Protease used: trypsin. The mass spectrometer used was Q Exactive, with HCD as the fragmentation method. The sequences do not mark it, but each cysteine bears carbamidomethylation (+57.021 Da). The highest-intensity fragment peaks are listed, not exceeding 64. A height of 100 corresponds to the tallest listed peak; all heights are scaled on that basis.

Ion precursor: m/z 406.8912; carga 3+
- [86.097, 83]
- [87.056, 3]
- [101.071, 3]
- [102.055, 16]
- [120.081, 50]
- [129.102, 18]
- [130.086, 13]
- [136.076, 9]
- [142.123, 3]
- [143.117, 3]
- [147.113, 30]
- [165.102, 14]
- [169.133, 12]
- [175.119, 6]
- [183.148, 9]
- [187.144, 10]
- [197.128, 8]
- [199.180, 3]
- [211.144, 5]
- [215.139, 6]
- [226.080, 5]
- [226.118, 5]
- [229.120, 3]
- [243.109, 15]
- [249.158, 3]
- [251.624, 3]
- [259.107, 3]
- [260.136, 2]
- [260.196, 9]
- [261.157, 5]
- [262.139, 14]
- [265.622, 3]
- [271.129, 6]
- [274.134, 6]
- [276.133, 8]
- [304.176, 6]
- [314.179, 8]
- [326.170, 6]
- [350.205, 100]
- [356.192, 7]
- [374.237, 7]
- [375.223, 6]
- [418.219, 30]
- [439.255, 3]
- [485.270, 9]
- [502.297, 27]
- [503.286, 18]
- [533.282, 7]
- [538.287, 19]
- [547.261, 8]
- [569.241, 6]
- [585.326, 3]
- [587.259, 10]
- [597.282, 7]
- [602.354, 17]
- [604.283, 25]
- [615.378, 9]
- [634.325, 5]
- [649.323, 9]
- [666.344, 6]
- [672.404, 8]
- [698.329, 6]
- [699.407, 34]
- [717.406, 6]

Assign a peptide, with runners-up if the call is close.
RFNEGLNQLK (0.99)

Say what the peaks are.
86.10,imm(L/I)
87.06,imm(N)
101.07,imm(Q)
102.06,imm(E)
120.08,imm(F)
129.10,y1-H2O
130.09,y1-NH3
147.11,y1
243.11,int. NQ
260.20,y2
265.62,b4-NH3++
274.13,b4++
304.18,b2
356.19,int. LNQ
418.22,b3
485.27,y4-NH3
502.30,y4
547.26,b4
587.26,b5-NH3
604.28,b5
615.38,y5
672.40,y6

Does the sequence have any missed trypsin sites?
No cut occurred after R1, so the count is 1.

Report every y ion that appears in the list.
y1, y2, y4, y5 and y6.

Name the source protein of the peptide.
Apolipophorin (PSYICH_LOCUS3168, A0A9P0CET2), residues 780 to 789.